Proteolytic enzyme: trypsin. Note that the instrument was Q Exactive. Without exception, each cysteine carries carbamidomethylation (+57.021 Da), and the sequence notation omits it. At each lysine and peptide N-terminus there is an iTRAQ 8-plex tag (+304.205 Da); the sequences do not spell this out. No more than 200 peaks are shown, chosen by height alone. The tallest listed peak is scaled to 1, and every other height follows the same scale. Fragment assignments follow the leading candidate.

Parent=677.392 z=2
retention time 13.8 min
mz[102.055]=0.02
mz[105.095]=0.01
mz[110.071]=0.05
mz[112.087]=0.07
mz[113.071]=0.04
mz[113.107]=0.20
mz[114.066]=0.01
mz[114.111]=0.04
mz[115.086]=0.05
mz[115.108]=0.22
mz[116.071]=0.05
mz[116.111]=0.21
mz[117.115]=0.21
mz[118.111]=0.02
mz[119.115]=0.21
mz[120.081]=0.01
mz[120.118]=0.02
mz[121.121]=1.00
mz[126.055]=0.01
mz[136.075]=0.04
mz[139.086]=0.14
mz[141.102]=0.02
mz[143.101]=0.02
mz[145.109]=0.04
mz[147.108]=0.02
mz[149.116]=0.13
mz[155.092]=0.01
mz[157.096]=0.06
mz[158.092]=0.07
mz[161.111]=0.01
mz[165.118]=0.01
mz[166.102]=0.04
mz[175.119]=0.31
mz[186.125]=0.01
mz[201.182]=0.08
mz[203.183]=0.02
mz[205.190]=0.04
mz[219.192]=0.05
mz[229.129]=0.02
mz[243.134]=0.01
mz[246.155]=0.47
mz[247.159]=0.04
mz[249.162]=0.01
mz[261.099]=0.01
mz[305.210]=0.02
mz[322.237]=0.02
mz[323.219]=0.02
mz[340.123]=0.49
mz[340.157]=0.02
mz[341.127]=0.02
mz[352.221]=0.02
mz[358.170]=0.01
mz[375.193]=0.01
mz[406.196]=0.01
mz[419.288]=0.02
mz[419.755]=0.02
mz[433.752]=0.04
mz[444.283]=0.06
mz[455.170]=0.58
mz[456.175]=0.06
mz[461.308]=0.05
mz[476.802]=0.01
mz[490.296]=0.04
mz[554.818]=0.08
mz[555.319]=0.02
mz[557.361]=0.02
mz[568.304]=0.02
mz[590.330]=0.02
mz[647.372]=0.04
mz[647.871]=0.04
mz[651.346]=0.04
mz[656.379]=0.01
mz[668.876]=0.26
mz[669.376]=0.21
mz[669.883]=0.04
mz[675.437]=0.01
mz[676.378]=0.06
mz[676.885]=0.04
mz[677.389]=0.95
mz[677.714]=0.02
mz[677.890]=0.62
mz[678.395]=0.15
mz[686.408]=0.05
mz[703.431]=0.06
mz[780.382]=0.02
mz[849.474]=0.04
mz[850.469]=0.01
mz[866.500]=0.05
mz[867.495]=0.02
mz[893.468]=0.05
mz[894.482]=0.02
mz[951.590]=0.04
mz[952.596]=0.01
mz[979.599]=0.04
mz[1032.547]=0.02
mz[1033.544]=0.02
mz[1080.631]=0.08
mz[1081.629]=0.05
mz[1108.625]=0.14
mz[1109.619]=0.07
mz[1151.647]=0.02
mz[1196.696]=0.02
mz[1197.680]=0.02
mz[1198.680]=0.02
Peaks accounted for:
immonium E	102.055
immonium R-NH3	112.087
tag reporter	113.107
tag reporter	114.111
tag reporter	115.108
tag reporter	116.111
tag reporter	117.115
tag reporter	118.111
tag reporter	119.115
tag reporter	120.118
tag reporter	121.121
immonium Y	136.075
y1-NH3	158.092
y1	175.119
y2-NH3	229.129
internal IE	243.134
y2	246.155
y2 iso1	247.159
whole tag	305.210
y3-NH3	358.170
y3	375.193
internal IEY	406.196
b4²⁺	433.752
b1	461.308
b5²⁺	490.296
b6²⁺	554.818
b6²⁺ iso1	555.319
b2-NH3	557.361
b7²⁺	590.330
y5	651.346
parent-NH3²⁺	668.876
parent-NH3²⁺ iso1	669.376
parent-NH3²⁺ iso2	669.883
a3	675.437
parent²⁺	677.389
parent²⁺ iso1	677.890
parent²⁺ iso2	678.395
b3-NH3	686.408
b3	703.431
y6	780.382
b4-NH3	849.474
b4	866.500
y7	893.468
a5	951.590
a5 iso1	952.596
b5	979.599
a6	1080.631
a6 iso1	1081.629
b6	1108.625
b6 iso1	1109.619
Shortlist:
  RIEYIEAR - high, 99%
PTMs: only the fixed ones; Theoretical neutral mass: 1352.7719 Da; Explained intensity: 71%; Measured neutral mass: 1352.769 Da; Order not shown by the fragments: none